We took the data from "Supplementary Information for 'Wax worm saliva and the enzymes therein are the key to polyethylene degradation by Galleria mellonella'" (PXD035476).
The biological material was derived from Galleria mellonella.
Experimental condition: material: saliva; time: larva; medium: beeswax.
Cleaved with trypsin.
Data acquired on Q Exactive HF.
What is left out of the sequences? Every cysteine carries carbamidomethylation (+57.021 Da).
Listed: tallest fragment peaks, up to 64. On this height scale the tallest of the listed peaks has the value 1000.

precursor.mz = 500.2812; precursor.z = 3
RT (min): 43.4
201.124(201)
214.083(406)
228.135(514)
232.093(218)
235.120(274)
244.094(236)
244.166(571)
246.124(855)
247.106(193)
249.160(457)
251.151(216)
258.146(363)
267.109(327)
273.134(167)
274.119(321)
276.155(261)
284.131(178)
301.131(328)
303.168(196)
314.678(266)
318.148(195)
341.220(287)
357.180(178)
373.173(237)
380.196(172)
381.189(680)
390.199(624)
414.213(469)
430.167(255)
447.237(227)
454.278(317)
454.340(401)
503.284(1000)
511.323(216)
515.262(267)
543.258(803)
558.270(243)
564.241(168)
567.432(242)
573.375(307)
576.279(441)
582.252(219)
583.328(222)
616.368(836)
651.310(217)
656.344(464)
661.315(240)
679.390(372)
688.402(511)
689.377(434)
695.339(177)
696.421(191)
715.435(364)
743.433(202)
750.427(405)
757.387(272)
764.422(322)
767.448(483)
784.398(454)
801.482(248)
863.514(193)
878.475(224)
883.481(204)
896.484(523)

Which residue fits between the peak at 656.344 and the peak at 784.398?
It works out to 128.054, which fits glutamine (Q) (residue mass 128.059).

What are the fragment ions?
y2 (276.16), y3 (390.20), y4 (503.28), y5 (616.37), y6 (715.44), b3 (414.21), b4 (543.26), b5 (656.34), b6 (784.40), b7 (883.48), y2-H2O (258.15), y3-NH3 (373.17), a2 (249.16), a4 (515.26), internal IQV (341.22), internal LNE (357.18), internal HEI (380.20)

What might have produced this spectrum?
LYHEIQVLLNEK (very strong, 99%)

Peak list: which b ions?
b3, b4, b5, b6 and b7.

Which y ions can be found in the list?
y2, y3, y4, y5 and y6.